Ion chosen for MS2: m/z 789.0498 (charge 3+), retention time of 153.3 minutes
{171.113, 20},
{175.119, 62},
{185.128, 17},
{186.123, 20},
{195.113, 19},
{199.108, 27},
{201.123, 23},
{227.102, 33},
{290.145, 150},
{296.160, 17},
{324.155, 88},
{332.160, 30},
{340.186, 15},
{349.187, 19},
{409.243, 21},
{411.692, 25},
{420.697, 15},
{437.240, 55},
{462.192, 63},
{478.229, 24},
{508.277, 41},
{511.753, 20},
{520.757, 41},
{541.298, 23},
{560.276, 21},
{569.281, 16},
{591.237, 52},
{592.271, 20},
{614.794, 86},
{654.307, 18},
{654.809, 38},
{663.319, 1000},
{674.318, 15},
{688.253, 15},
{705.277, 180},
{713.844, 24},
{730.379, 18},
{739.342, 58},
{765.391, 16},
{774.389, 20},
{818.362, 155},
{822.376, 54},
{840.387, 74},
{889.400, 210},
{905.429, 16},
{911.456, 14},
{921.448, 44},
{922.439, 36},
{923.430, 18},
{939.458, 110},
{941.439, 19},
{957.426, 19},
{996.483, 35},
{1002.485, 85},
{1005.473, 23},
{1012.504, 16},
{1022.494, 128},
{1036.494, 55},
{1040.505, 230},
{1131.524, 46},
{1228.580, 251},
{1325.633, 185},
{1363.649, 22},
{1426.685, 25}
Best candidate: [+57.0215]-YKENFTVTPPEIALNEGDDR - tentative, 40% or YK[+57.0215]ENFTVTPPEIALNEGDDR - speculative, 25% or something unlisted - speculative, 35%
Positional isomers that this scan does not fully resolve.
Measured neutral mass: 2364.128 Da
Ion assignments for the first candidate:
ion	m/z
y1	175.119
y2	290.145
y4	462.192
y5	591.237
y6	705.277
y7	818.362
y8	889.400
y9	1002.485
y10	1131.524
y11	1228.580
y11^2	614.794
y12	1325.633
y12^2	663.319
y13	1426.685
y13^2	713.844
b2	349.187
b3	478.229
b4	592.271
b5	739.342
b6	840.387
b6^2	420.697
b7	939.458
b8	1040.505
b8^2	520.757
b9^2	569.281
b11	1363.649
b13^2	774.389
y6-NH3	688.253
y12-NH3^2	654.809
b2-NH3	332.160
b6-H2O	822.376
b6-H2O^2	411.692
b7-H2O	921.448
b8-H2O	1022.494
b8-H2O^2	511.753
b9-H2O^2	560.276
b13-H2O^2	765.391
a7	911.456
a8	1012.504
TP-CO internal	171.113
IA internal	185.128
PP internal	195.113
TP internal	199.108
TV internal	201.123
PE internal	227.102
TPP internal	296.160
PPE internal	324.155
PEI internal	340.186
PPEI internal	437.240
PPEIA internal	508.277

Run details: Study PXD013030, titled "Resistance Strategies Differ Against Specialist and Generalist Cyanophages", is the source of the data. Sample conditions: organism: Synechococcus; treatment: cyanophage infection. Digestion enzyme: trypsin. Instrument: Q Exactive; fragmentation: HCD.